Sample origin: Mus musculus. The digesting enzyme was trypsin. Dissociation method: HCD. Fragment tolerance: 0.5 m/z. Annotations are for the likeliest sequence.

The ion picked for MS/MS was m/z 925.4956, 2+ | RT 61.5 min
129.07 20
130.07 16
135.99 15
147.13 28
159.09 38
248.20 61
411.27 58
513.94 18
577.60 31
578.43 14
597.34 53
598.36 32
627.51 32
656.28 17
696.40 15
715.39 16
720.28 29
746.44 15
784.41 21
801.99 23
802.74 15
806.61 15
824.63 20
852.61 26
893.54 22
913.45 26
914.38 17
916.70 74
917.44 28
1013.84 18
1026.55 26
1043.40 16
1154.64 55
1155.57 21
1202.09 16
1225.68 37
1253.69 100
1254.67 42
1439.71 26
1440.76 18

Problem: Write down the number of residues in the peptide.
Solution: The peptide is 15 residues long.

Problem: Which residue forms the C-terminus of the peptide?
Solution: It is lysine (K).

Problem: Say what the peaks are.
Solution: {"b11": 1253.69, "precursor-18^2": 916.70, "y2": 248.20, "y3": 411.27, "b10": 1154.64, "y4": 597.34, "b11 13C": 1254.67, "imm(W)": 159.09, "b11^2": 627.51, "y1": 147.13, "b14^2": 852.61, "b12": 1439.71, "b9": 1026.55, "b8": 913.45, "b13^2": 801.99, "b7": 784.41, "b10 13C": 1155.57, "y1-18": 129.07, "y6": 824.63, "b12 13C": 1440.76, "b9^2": 513.94, "b6": 656.28, "b8 13C": 914.38, "y5": 696.40, "imm(Y)": 135.99}

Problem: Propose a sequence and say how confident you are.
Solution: GSLREIQELQVWYTK [very strong, 99%]

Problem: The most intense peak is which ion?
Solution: m/z 1253.69, ion b11, the first 11 residues (GSLREIQELQV), charge 1+.